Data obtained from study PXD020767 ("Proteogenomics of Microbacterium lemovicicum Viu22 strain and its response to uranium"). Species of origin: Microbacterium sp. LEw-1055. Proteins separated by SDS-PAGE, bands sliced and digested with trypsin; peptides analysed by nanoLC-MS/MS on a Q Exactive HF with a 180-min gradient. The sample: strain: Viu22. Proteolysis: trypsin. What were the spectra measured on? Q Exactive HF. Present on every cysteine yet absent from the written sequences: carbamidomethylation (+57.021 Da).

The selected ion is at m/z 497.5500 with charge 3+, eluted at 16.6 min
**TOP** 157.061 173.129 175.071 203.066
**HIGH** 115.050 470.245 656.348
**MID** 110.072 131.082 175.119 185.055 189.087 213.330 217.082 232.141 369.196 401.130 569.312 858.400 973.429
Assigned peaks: 175.119 y1 +R | 232.141 y2 +G | 369.196 y3 +H | 470.245 y4 +T | 569.312 y5 +V | 656.348 y6 +S | 858.400 y8 +SD | 973.429 y9 +D | 203.066 b2 +SD | 185.055 b2-H2O | 401.130 b4-H2O | 175.071 a2 | 189.087 DT-CO internal | 217.082 DT internal | 110.072 imm. H
Best hit: SDDTVDSDSVTHGR (99%)
PTMs: none
Formula: C57H91N19O28
Theoretical neutral mass: 1489.6281 Da
Matched intensity: 65%
Neutral mass: 1489.628 Da
Order not fixed by the main ion series: S1-D2, D3-V5, S7-D8